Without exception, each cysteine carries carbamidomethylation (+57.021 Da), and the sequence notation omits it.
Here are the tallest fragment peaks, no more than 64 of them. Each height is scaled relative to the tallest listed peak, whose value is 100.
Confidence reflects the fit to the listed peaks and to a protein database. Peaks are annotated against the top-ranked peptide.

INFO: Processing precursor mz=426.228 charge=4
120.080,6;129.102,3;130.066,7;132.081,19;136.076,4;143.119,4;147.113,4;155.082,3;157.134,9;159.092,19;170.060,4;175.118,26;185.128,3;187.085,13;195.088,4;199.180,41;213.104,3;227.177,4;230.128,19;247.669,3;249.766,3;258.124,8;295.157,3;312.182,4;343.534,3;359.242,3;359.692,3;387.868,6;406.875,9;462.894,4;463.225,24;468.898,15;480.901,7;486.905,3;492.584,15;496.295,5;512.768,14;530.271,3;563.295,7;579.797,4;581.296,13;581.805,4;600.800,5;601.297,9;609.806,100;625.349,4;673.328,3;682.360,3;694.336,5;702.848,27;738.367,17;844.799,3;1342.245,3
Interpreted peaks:
- y1, 175.118
- y2, 312.182
- y4, 496.295
- y5, 625.349
- y8(2+), 512.768
- y9(2+), 581.296
- y9(3+), 387.868
- y10(2+), 609.806
- y10(3+), 406.875
- y11(2+), 702.848
- y11(3+), 468.898
- y12(2+), 738.367
- y12(3+), 492.584
- y13(3+), 530.271
- b2, 227.177
- y2-NH3, 295.157
- y10-H2O(2+), 600.800
- y10-NH3(2+), 601.297
- y11-NH3(2+), 694.336
- a2, 199.180
- internal-IA-CO, 157.134
- internal-IA, 185.128
- internal-GH, 195.088
- internal-AW-CO, 230.128
- internal-AW, 258.124
- W immonium, 159.092
Top candidate: LIAWGHNREEALHR
Match confidence: very high, 99%
Modified residues: none
Chemical formula: C75H116N26O20
Monoisotopic mass: 1700.8859 Da
Matched intensity: 72%
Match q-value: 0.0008
Protein match: Biotin carboxylase (lpg1829, Q5ZUG9)
Neutral mass: 1700.883 Da

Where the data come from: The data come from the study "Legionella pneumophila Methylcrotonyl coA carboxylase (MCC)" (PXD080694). The study covers Legionella pneumophila subsp. pneumophila and Legionella pneumophila subsp. pneumophila str. Philadelphia 1. Endogenous methylcrotonyl-CoA carboxylase from Legionella pneumophila was purified by affinity chromatography and resolved by SDS-PAGE. Excised gel bands were analysed by mass spectrometry to confirm the protein components identified in the cryo-EM structure. Sample details: strain: Philadelphia 1 (ATCC 33152); extract: StrepXT affinity purification, SDS-PAGE gel band. Digested with trypsin. The data come from Orbitrap Exploris 240.